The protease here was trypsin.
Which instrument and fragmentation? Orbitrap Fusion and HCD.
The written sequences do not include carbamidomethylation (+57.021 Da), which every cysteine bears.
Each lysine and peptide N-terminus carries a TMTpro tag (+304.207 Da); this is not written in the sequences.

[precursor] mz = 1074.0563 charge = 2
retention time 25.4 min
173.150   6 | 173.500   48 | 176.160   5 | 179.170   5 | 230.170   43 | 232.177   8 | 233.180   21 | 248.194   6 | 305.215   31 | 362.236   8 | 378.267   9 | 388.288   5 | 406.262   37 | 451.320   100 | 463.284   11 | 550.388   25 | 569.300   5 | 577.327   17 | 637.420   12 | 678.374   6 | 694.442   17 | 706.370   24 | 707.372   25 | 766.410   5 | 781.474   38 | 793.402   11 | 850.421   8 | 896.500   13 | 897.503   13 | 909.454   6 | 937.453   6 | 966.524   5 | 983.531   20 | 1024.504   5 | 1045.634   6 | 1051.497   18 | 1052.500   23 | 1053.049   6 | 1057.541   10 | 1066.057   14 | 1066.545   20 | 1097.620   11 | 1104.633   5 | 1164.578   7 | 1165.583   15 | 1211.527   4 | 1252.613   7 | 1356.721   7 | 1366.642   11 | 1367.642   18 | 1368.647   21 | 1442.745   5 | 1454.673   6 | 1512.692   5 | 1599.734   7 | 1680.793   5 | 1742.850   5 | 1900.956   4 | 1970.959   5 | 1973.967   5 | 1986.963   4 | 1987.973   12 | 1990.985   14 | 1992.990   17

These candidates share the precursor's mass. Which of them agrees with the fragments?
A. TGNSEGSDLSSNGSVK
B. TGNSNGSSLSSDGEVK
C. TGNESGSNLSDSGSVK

C; TGNESGSNLSDSGSVK. Count the b and y ions that match: 13 for A, 5 for B and 17 for C.

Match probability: 0.99
Ions assigned:
305.215	whole tag
378.267	a1
406.262	b1
451.320	y1
463.284	b2
550.388	y2
577.327	b3
637.420	y3
678.374	a4
694.442	y4
706.370	b4
781.474	y5
793.402	b5
850.421	b6
896.500	y6
897.503	y6 isotope
909.454	a7
937.453	b7
983.531	y7
1051.497	b8
1052.500	b8 isotope
1164.578	b9
1366.642	b11
1367.642	b11 isotope
1368.647	b11 2nd isotope